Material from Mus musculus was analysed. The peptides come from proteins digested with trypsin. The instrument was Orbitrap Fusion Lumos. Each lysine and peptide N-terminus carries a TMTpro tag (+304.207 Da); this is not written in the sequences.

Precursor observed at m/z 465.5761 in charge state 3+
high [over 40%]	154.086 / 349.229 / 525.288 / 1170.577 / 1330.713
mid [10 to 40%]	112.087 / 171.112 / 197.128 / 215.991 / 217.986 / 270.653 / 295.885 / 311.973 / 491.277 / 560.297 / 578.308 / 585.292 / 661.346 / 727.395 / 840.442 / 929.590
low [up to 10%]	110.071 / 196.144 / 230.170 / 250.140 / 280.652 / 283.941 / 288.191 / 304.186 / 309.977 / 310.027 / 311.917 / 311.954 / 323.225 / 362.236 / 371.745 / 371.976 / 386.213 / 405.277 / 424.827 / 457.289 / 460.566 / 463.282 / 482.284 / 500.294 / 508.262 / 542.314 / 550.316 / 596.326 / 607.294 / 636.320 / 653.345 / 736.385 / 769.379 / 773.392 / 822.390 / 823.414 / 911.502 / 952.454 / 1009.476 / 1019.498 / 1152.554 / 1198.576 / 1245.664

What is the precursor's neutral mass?
First m/z − 1.00728, then × 3: 1393.706 Da.

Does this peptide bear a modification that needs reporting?
Yes. On the peptide: oxidation on M4.

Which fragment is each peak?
[(542.314, "y4"), (362.236, "b1 +G"), (491.277, "b2 +E"), (578.308, "b3 +S"), (525.288, "y4-NH3"), (653.345, "y5-NH3"), (840.442, "y7-CH4SO"), (560.297, "b3-H2O"), (661.346, "b4-CH4SO"), (463.282, "a2"), (550.316, "a3"), (112.087, "imm. R-NH3")]

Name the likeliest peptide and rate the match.
GESM[+15.9949]QPNRR
Confidence: 99%

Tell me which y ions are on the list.
y4.

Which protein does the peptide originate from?
Eukaryotic translation initiation factor 3 subunit G (Eif3g, Q9Z1D1), residues 226 to 234.

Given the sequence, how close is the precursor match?
The calculated value is m/z 465.5758, and the resulting error is +0.6 ppm.

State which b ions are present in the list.
b1, b2 and b3.